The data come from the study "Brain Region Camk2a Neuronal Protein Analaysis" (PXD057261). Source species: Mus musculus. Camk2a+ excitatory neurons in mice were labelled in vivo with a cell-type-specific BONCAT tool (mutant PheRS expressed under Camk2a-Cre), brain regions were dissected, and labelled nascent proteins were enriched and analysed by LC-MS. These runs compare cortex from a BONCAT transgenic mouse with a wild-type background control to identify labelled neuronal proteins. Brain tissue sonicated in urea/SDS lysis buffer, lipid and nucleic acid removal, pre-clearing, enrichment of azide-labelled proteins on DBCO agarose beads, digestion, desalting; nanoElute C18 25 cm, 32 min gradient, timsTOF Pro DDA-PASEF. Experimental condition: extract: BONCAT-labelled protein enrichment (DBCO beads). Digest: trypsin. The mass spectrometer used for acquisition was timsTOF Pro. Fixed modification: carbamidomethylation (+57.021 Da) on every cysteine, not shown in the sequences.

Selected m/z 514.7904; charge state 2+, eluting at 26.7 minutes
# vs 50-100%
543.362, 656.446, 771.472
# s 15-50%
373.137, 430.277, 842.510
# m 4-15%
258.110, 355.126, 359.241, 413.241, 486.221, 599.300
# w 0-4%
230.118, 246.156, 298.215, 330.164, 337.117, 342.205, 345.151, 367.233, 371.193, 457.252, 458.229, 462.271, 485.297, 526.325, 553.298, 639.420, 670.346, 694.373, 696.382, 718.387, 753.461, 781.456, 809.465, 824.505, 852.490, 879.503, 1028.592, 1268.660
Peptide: (fo)-SAADIIALAR (high, 85%)
Chemical formula: C44H77N13O15; Share of listed intensity explained: 90%; Bonds covered: 7 of 9; Protein match: Dihydropyrimidinase-related protein 1 (Crmp1, P97427); Order not fixed by the main ion series: S1-A2, A9-R10
Labelled peaks:
246.156 y2
258.110 b3
298.215 internal IIA
342.205 internal DII
355.126 b4-H2O
359.241 y3
371.193 internal AADI
373.137 b4
413.241 y8-NH3^2+
430.277 y4
486.221 b5
543.362 y5
599.300 b6
639.420 y6-NH3
656.446 y6
670.346 b7
753.461 y7-H2O
771.472 y7
824.505 y8-H2O
842.510 y8